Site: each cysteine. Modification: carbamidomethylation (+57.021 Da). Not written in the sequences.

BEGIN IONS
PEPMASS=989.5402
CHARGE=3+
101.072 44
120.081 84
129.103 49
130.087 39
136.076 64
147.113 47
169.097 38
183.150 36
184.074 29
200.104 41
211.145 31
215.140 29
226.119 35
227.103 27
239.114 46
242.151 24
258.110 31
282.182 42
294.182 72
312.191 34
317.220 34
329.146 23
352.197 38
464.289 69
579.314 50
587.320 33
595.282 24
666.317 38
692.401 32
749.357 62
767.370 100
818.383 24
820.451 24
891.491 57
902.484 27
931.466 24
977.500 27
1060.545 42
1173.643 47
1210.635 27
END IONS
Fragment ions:
imm(Q)	101.07
imm(F)	120.08
y1-18	129.10
y1-17	130.09
y1	147.11
a2	183.15
b2	211.15
internal AVA	242.15
internal PAL	282.18
y12^2	587.32
b7	818.38
y9	902.48
b8	931.47
y12	1173.64
Assignment: LPQMFSNIKNPEPALLSALNSAVAALEK
ID confidence: weak, 60%
Observed mass: 2965.599 Da

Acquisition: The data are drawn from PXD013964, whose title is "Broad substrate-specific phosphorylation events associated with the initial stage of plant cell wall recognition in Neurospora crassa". The sample was taken from Neurospora crassa. The sample: strain: FGSC 2489; genotype: wild type; medium: Vogel's salts, pre-grown on 2% sucrose; treatment: cellobiose; dose: 0.5%; time: 2 minute. Proteins were digested with trypsin. MS used: Q Exactive.